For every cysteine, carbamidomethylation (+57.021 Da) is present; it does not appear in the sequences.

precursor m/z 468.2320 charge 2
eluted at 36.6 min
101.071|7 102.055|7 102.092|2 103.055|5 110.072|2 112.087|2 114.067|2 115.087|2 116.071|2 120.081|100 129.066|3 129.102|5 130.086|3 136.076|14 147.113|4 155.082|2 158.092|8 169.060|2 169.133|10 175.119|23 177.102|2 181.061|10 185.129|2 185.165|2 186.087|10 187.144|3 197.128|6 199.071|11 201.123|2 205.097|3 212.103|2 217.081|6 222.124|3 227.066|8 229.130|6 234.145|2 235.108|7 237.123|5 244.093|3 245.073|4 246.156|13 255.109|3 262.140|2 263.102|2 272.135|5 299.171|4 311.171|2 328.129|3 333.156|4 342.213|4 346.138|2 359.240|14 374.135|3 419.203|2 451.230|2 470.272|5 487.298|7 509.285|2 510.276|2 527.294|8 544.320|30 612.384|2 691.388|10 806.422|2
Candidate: EDFGQLAR [firm, 99%]
Elemental formula: C40H62N12O14 | Precursor error: -1.5 ppm | Neutral mass: 934.449 Da | Order not fixed by the main ion series: none
What each peak is:
101.071|7 [imm Q] 102.055|7 [a1+] 102.092|2 [unassigned] 103.055|5 [unassigned] 110.072|2 [unassigned] 112.087|2 [imm R-NH3] 114.067|2 [unassigned] 115.087|2 [unassigned] 116.071|2 [unassigned] 120.081|100 [imm F] 129.066|3 [unassigned] 129.102|5 [unassigned] 130.086|3 [unassigned] 136.076|14 [unassigned] 147.113|4 [unassigned] 155.082|2 [unassigned] 158.092|8 [y1-NH3+] 169.060|2 [unassigned] 169.133|10 [unassigned] 175.119|23 [y1+] 177.102|2 [int. FG-CO] 181.061|10 [unassigned] 185.129|2 [int. LA] 185.165|2 [unassigned] 186.087|10 [int. GQ] 187.144|3 [unassigned] 197.128|6 [unassigned] 199.071|11 [unassigned] 201.123|2 [unassigned] 205.097|3 [int. FG] 212.103|2 [unassigned] 217.081|6 [a2+] 222.124|3 [unassigned] 227.066|8 [b2-H2O+] 229.130|6 [y2-NH3+] 234.145|2 [unassigned] 235.108|7 [int. DF-CO] 237.123|5 [unassigned] 244.093|3 [unassigned] 245.073|4 [unassigned] 246.156|13 [y2+] 255.109|3 [unassigned] 262.140|2 [unassigned] 263.102|2 [int. DF] 272.135|5 [unassigned] 299.171|4 [int. GQL] 311.171|2 [unassigned] 328.129|3 [unassigned] 333.156|4 [int. FGQ] 342.213|4 [y3-NH3+] 346.138|2 [unassigned] 359.240|14 [y3+] 374.135|3 [b3-H2O+] 419.203|2 [unassigned] 451.230|2 [unassigned] 470.272|5 [y4-NH3+] 487.298|7 [y4+] 509.285|2 [unassigned] 510.276|2 [unassigned] 527.294|8 [y5-NH3+] 544.320|30 [y5+] 612.384|2 [unassigned] 691.388|10 [y6+] 806.422|2 [y7+]

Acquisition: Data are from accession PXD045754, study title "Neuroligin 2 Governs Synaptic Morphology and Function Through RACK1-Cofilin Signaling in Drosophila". The sample was taken from Drosophila melanogaster. Enzyme used for proteolysis: trypsin. Mass spectrometer Q Exactive, fragmentation HCD.